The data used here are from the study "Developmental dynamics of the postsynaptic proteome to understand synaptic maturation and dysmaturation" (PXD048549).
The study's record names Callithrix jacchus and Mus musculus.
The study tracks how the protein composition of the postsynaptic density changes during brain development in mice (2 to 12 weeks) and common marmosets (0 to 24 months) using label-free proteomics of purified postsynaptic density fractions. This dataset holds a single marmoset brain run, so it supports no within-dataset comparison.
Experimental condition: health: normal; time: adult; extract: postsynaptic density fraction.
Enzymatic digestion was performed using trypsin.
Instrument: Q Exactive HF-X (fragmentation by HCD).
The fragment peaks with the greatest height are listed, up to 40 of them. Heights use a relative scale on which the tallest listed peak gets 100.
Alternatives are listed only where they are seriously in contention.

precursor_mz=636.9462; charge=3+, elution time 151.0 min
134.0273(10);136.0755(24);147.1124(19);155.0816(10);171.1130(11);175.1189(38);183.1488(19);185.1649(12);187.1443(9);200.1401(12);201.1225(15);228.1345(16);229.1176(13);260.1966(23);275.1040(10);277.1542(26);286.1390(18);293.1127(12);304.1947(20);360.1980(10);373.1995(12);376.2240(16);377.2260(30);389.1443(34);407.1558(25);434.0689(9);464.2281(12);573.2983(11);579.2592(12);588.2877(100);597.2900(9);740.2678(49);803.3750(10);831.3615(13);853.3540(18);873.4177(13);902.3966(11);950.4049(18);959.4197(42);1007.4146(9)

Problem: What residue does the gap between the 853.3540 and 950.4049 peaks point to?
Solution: A residue mass of 97.0528, that of proline (P), matches the observed gap of 97.0509.

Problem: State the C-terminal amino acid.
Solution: It is arginine (R).

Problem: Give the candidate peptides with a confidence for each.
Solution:
1. TSIRDPC(cm)AGPIC(cm)DC(cm)KR: 99%

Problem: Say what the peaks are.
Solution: y1 (175.1189), y3 (464.2281), b5 (573.2983), y4 (579.2592), y5 (740.2678), a7 (803.3750), b7 (831.3615), y6 (853.3540), b8 (902.3966), y7 (950.4049), b9 (959.4197), y8 (1007.4146)

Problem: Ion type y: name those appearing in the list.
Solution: y1, y3, y4, y5, y6, y7 and y8.

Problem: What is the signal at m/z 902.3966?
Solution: For m/z 902.3966, the assignment is b8: the first 8 residues (TSIRDPCA), charge 1+.

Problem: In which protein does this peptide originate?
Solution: Calcium voltage-gated channel auxiliary subunit alpha2delta 1 (CACNA2D1, A0A8J8XG50, Callithrix jacchus), residues 796 to 811.